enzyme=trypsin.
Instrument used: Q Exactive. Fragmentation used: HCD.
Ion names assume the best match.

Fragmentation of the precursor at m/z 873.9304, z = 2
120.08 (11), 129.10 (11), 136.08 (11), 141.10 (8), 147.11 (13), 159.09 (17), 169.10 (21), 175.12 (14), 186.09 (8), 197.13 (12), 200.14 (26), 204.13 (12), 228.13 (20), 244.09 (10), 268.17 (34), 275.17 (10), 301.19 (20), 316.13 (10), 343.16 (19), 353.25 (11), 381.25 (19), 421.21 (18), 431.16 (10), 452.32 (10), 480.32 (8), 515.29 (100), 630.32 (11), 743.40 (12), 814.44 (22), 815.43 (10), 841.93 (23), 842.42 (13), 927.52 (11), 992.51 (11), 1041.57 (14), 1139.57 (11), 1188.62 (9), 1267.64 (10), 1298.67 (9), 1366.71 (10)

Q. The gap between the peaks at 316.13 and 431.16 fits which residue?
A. Observed difference: 115.03. Matching residue: aspartate (D). Residue mass: 115.03.

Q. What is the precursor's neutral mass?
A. By the relation M = (m/z − 1.00728) × 2, M is 1745.846 Da.

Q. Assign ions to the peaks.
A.
y1 175.12
y5 515.29
y6 630.32
y7 743.40
y8 814.44
y9 927.52
y10 1041.57
b2 316.13
b3 431.16
imm F 120.08
imm W 159.09

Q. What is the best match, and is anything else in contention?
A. WEDQFNLALDPATAR
Confidence: very high, 99%
Also possible: none in contention

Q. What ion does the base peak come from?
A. Identity of m/z 515.29: y5 - the last 5 residues (PATAR), charge 1+.

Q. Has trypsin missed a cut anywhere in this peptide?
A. It has none.